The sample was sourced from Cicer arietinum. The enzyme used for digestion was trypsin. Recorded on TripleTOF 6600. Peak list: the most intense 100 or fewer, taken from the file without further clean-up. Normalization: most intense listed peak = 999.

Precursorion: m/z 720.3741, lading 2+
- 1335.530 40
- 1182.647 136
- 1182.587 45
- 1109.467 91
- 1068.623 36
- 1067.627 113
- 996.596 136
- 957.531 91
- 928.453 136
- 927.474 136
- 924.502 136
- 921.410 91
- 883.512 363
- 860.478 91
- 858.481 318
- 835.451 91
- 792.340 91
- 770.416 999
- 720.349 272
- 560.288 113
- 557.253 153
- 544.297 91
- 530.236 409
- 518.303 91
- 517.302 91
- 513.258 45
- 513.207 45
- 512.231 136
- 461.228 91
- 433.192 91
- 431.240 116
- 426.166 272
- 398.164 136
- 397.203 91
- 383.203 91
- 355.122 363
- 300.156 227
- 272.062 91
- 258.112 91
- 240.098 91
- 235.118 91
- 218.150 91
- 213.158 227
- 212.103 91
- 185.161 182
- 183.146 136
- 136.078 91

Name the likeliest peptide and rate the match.
EQDALIPLEQGAR, probability 0.90

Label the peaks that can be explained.
240.098: b2-H2O
258.112: b2
300.156: int(DAL)
355.122: b3-H2O
426.166: b4-H2O
431.240: y4
557.253: b5
560.288: y5
770.416: y7
883.512: y8
996.596: y9
1067.627: y10
1068.623: y10 M+1
1182.647: y11

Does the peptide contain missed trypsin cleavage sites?
Missed cleavages: none.

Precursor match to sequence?
The computed m/z is 720.3781; the error is therefore -5.5 ppm.

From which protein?
Structural maintenance of chromosomes protein (LOC101498667, A0A1S2YT40), residues 503 to 515.